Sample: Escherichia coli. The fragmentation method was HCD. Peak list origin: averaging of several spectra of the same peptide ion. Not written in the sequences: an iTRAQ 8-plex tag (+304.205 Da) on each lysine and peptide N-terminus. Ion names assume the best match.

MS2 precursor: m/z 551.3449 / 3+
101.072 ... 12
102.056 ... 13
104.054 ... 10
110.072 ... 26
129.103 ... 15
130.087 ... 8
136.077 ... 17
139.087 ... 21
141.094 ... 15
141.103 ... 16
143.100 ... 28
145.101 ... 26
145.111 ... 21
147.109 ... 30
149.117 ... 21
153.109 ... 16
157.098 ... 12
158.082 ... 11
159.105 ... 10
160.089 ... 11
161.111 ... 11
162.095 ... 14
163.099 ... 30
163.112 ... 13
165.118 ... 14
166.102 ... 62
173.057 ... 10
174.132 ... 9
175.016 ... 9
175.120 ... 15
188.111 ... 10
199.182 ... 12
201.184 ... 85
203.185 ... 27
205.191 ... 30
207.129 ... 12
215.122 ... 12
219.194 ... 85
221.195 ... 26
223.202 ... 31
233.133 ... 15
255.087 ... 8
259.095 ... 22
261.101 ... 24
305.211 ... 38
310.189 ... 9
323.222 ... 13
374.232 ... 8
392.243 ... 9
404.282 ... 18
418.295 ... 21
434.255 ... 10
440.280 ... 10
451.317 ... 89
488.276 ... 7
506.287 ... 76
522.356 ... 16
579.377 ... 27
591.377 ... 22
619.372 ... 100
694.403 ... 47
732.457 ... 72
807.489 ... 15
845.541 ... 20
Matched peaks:
451.32	y1
522.36	y2
579.38	y3
694.40	y4
807.49	y5
392.24	b1
506.29	b2
619.37	b3
732.46	b4
845.54	b5
488.28	b2-H2O
591.38	a3
305.21	intact tag
Peptide candidates:
1) SNILIIN(deam)GAK 99%
Modified residues: deamidation on N7
Calculated monoisotopic mass: 1651.0130 Da
Explained intensity: 35%
From protein: NADPH:quinone oxidoreductase MdaB (mdaB, P0AEY5)
Protein's organism: Escherichia coli
Residues whose order the peaks leave open: none